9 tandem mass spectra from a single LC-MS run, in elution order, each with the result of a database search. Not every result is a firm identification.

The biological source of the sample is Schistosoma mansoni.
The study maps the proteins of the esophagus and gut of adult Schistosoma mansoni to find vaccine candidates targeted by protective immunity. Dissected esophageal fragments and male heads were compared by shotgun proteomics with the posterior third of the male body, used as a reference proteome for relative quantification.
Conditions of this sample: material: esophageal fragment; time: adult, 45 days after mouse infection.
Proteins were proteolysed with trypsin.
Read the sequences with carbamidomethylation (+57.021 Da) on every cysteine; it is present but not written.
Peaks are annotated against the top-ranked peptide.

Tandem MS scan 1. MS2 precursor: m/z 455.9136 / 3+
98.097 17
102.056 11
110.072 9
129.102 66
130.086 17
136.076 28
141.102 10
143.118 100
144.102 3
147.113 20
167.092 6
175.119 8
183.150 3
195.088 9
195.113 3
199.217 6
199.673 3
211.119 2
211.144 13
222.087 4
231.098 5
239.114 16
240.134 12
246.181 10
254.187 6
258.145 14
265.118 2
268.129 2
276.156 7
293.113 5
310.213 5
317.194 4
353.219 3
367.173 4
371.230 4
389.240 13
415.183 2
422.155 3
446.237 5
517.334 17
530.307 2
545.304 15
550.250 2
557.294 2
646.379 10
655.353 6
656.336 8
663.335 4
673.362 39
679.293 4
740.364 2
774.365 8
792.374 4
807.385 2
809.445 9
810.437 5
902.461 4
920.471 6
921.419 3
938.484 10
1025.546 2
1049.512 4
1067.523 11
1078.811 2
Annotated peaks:
175.119  y1+
129.102  b2++
545.304  b5+
673.362  b6+
655.353  b6-H2O+
656.336  b6-NH3+
136.076  imm Y
Putative peptide: KKNSSQINQYR (30%); alternatively TYATPRRPFEK (20%); alternatively none of these (50%)
Another sequence also explains some of the peaks.
Precursor neutral mass: 1364.719 Da

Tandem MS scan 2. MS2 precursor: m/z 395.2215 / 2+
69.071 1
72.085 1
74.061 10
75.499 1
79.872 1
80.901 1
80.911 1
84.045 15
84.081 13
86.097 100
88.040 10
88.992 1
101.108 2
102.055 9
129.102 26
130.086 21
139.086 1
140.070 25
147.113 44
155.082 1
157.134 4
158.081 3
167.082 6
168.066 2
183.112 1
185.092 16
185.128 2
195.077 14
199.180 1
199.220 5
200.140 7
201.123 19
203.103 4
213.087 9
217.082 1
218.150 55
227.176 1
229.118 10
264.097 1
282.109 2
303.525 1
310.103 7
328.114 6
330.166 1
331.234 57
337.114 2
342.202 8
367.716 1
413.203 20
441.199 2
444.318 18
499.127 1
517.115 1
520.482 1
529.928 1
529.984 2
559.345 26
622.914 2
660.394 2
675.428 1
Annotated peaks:
147.113  y1+
218.150  y2+
331.234  y3+
444.318  y4+
559.345  y5+
660.394  y6+
129.102  y1-H2O+
130.086  y1-NH3+
200.140  y2-H2O+
201.123  y2-NH3+
213.087  b2-H2O+
328.114  b3-H2O+
441.199  b4-H2O+
102.055  a1+
203.103  a2+
157.134  internal-LA-CO
185.128  internal-LA
199.180  internal-IL-CO
217.082  internal-TD
227.176  internal-IL
229.118  internal-DI
330.166  internal-TDI
342.202  internal-DIL
74.061  imm T
84.045  imm E-H2O
84.081  imm K-NH3
86.097  imm L/I
88.040  imm D
101.108  imm K
Putative peptide: ETDILAK (98%)
Explained intensity: 79% | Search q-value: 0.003 | Precursor neutral mass: 788.428 Da

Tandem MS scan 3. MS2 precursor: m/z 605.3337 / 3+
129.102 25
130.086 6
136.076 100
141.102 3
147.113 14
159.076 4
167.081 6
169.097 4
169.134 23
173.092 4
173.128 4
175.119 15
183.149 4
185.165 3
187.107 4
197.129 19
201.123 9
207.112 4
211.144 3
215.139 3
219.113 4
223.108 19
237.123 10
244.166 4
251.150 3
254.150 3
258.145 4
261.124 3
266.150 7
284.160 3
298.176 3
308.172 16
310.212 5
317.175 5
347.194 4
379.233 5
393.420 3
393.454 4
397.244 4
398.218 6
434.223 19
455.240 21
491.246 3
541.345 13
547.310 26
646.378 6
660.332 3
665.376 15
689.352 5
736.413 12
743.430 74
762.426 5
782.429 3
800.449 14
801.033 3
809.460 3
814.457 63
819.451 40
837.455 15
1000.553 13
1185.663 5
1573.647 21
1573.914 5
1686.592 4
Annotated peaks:
147.113  y1+
434.223  y4+
547.310  y5+
800.449  y14++
129.102  y1-H2O+
130.086  y1-NH3+
258.145  y2-H2O+
187.107  a2+
Putative peptide: DVKSCLSVHKLLTGEK (90%)
Explained intensity: 15% | Precursor neutral mass: 1812.979 Da

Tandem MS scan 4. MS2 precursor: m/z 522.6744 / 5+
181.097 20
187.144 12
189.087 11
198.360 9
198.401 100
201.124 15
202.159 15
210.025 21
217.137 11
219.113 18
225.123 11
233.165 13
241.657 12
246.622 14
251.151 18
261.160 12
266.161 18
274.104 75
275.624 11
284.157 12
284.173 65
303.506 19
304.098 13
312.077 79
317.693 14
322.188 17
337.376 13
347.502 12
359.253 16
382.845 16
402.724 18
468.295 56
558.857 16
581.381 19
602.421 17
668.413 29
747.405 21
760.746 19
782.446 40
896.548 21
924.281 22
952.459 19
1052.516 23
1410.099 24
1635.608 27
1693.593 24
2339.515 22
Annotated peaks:
284.173  y2+
468.295  y4+
581.381  y5+
668.413  y6+
266.161  y2-H2O+
Putative peptide: EEVHKELFAAGVTGDMLNSLALHK (60%); alternatively none of these (40%)
Precursor neutral mass: 2608.336 Da

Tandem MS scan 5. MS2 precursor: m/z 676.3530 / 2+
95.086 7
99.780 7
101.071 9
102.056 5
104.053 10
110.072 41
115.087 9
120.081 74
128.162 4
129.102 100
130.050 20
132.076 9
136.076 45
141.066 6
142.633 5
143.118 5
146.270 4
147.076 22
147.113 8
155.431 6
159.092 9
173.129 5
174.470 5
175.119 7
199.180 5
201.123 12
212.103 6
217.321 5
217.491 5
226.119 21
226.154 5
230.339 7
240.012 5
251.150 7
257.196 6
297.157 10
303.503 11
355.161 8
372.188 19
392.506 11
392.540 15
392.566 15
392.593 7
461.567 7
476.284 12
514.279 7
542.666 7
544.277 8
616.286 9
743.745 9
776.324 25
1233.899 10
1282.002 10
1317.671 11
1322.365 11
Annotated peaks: none
Putative peptide: unassigned
Precursor neutral mass: 1350.691 Da

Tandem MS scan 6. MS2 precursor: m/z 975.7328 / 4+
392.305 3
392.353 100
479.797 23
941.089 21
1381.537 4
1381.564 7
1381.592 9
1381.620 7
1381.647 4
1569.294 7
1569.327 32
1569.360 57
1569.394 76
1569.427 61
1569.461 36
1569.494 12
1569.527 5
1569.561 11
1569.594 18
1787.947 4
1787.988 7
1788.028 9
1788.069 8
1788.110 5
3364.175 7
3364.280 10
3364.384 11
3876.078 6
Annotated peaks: none
Putative peptide: not identified
Precursor neutral mass: 3898.902 Da

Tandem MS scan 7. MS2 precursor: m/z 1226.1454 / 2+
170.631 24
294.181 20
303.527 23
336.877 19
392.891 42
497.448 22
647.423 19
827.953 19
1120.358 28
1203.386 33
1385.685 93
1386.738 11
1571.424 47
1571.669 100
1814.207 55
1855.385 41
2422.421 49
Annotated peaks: none
Putative peptide: no peptide assigned
Precursor neutral mass: 2450.276 Da

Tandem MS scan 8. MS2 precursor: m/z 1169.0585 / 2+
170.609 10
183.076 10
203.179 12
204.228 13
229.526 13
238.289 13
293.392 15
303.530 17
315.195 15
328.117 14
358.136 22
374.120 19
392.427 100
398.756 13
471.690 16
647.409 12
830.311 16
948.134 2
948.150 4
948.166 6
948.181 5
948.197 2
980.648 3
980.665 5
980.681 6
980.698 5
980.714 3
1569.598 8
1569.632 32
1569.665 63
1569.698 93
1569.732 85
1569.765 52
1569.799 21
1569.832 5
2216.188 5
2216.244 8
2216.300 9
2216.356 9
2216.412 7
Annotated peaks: none
Putative peptide: no reliable match
Precursor neutral mass: 2336.102 Da

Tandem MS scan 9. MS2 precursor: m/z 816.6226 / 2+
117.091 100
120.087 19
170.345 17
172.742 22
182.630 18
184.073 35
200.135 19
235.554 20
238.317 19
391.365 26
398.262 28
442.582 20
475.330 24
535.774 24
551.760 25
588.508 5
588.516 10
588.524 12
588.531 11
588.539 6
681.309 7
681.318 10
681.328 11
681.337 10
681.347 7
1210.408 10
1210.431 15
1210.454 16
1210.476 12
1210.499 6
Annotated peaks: none
Putative peptide: none found
Precursor neutral mass: 1631.231 Da